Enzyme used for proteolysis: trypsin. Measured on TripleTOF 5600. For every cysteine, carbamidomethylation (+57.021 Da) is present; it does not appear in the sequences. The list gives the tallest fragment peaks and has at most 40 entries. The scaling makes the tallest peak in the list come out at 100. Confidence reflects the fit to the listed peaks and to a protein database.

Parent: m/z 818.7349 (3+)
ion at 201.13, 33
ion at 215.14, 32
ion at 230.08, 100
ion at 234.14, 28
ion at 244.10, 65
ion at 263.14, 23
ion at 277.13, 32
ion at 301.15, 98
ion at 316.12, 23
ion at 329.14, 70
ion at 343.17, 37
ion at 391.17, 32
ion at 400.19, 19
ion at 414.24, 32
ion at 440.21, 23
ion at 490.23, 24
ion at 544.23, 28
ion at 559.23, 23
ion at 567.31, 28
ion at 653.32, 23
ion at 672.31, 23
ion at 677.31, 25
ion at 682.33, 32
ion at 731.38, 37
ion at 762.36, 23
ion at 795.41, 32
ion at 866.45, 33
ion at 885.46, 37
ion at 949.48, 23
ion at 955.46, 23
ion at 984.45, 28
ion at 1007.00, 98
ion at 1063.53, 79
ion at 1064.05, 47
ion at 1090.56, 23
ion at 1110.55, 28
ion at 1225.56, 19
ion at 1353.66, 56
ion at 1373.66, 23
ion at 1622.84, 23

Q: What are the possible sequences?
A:
#1 GGDVIDQFVGIKDDEALDSFVSK - secure, 99%

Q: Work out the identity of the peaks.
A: 230.08 b3; 234.14 y2; 301.15 a4; 329.14 b4; 414.24 int(GIKD); 490.23 int(DQFV); 567.31 y5; 795.41 y7; 866.45 y8; 885.46 y16 2+; 949.48 y17 2+; 1007.00 y18 2+; 1063.53 y19 2+; 1110.55 y10; 1225.56 y11; 1353.66 y12; 1622.84 y15

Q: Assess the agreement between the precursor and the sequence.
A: We calculate m/z 818.7393, so the error is -5.4 ppm.

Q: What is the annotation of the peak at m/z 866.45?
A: m/z 866.45 corresponds to y8, i.e. the last 8 residues (ALDSFVSK), charge 1+.

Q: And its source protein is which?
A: Thioredoxin, mitochondrial (A0A8C7R3L4), residues 224 to 246 (not unique: other genes encoding it, 3).